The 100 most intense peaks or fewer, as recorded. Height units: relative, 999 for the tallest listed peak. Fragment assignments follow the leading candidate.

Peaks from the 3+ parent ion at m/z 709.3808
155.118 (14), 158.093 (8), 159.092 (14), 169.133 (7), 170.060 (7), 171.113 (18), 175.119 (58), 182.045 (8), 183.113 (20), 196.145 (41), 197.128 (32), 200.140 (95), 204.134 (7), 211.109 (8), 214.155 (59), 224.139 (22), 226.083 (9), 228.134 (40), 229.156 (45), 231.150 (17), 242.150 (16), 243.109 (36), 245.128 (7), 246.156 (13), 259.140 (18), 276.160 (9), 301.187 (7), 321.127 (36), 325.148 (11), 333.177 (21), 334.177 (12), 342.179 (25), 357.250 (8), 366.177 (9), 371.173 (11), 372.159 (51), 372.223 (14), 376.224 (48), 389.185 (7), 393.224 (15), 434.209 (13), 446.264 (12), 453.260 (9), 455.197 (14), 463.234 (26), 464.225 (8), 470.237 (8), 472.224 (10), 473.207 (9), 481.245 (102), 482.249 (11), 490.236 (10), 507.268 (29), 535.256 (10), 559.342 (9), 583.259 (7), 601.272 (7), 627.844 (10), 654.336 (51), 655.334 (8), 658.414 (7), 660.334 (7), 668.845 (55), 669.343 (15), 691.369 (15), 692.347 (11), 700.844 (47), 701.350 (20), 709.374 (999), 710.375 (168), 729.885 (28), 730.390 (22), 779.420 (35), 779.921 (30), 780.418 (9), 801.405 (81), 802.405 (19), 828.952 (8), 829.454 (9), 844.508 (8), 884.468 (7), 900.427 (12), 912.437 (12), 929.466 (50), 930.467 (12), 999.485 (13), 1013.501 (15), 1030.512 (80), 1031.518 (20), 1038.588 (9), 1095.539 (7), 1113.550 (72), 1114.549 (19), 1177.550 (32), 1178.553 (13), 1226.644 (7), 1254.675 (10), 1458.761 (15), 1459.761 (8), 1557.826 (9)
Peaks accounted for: 276.160 y(2)+; 333.177 y(3)+; 446.264 y(4)+; 559.342 y(5)+; 658.414 y(6)+; 844.508 y(8)+; 1038.588 y(9)+; 1254.675 y(11)+; 627.844 y(11)++; 1458.761 y(13)+; 729.885 y(13)++; 1557.826 y(14)+; 779.420 y(14)++; 828.952 y(15)++; 228.134 b(2)+; 342.179 b(3)+; 470.237 b(4)+; 884.468 y(16)-NH3++; 211.109 b(2)-NH3+; 325.148 b(3)-NH3+; 200.140 a(2)+; 730.390 y(13)++ M+1; 779.921 y(14)++ M+1; 780.418 y(14)++ M+2; 829.454 y(15)++ M+1; 1459.761 y(13)+ M+1
Peptide: NLNQVVGFSEH[+57.0215]SVVLLGEK, 85%
PTMs: carbamidomethylation on H11; Chemical formula: C94H152N26O30; Monoisotopic mass: 2125.1168 Da; Mass error: +1.8 ppm; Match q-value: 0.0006; Residues the ladder does not order: N1-L2, G7-F8, S9-E10, S12-V13, E18-K19

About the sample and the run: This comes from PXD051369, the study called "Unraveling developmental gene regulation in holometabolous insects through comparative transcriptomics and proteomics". Organism: Bombyx mori. The digest was prepared with trypsin. Setup: Orbitrap Exploris 480, HCD.